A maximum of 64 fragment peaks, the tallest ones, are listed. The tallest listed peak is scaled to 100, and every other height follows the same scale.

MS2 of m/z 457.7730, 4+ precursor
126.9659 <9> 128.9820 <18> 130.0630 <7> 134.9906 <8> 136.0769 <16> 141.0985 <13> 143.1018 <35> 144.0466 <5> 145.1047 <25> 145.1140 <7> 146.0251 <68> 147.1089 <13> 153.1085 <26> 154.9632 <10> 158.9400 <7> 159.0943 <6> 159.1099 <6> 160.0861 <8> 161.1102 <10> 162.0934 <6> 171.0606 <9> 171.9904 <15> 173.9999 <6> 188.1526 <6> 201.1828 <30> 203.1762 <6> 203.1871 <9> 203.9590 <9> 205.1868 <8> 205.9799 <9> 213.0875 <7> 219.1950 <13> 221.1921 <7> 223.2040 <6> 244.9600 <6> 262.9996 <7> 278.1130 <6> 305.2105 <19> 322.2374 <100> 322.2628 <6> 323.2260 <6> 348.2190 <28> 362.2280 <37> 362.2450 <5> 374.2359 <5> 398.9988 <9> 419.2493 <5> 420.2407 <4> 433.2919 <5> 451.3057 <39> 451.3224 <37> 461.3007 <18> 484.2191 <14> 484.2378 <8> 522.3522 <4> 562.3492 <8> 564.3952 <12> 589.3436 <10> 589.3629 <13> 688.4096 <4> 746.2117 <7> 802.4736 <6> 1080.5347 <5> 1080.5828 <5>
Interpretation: [iTRAQ8plex]-GVQVNYDLALK[iTRAQ8plex], 99%
Chemical formula: C69[13C]14H138N20[15N]2O23; Intensity explained: 18%; Bond coverage: 7 of 10; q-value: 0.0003; Source protein: Protein sel-1 homolog 1 (Sel1l, Q9Z2G6); Residues: 458-468; Taxon: Mus musculus; Measured neutral mass: 1827.063 Da; Order not shown by the fragments: V4-N5, Y6-D7, L8-A9
Explained peaks: 136.08 (Y immonium); 305.21 (tag ion); 362.23 (b1); 451.32 (y1); 461.30 (b2); 564.40 (y2); 589.36 (b3); 802.47 (b5); 1080.58 (b7)

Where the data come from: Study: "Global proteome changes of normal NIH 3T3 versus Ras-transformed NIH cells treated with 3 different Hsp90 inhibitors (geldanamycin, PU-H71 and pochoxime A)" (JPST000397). The sample was taken from Mus musculus. Recorded for this sample: material: cultured fibroblast cells; time: 24 h treatment; medium: DMEM with 10% fetal bovine serum; mixed in run: normal NIH-3T3 and Ras-transformed NIH-3T3 cells treated with vehicle (DMSO), geldanamycin, PU-H71 or pochoxime A. Enzyme used for proteolysis: trypsin. Instrument of acquisition: TripleTOF 5600.